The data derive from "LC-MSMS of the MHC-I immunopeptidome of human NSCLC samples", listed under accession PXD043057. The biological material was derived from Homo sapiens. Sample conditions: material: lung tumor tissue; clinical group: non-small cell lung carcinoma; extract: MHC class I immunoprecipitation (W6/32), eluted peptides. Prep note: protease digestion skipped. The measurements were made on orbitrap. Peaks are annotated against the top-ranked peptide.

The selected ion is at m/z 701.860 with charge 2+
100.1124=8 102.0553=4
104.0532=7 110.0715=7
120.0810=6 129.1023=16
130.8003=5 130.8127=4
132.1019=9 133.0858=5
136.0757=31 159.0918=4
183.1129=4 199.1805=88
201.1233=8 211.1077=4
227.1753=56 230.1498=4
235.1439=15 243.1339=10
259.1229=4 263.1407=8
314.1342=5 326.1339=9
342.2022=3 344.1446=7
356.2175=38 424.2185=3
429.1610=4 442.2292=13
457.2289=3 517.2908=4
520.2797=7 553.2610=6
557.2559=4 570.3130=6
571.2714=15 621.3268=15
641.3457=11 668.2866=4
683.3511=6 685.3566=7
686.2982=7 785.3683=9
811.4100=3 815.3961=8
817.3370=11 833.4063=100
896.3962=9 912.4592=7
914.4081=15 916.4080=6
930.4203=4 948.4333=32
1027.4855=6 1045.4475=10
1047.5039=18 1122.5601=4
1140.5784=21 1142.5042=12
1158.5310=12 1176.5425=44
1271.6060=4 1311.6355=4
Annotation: imm. E = 102.06, imm. M = 104.05, y1 = 132.10, a2 = 199.18, b2 = 227.18, int(TK) = 230.15, int(IE) = 243.13, y2 = 263.14, int(PDT) = 314.13, int(EVD-H2O) = 326.13, int(IEV) = 342.20, int(EVD) = 344.14, b3 = 356.22, int(DPDT) = 429.16, int(PDTK) = 442.23, int(IEVD) = 457.23, y4 = 520.28, b5 = 570.31, int(PDTKE) = 571.27, y5 = 621.33, y7-H2O = 815.40, y7 = 833.41, y8-H2O = 930.42, y8 = 948.43, y9 = 1047.50, b10-H2O = 1122.56, b10 = 1140.58, y10-H2O = 1158.53, y10 = 1176.54, b11 = 1271.61
Rank 1: IIEVDPDTKEML, probability 99%
Theoretical neutral mass: 1401.7061 Da
Bond coverage: 8 of 11
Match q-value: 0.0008
Organism: Homo sapiens
Observed mass: 1401.705 Da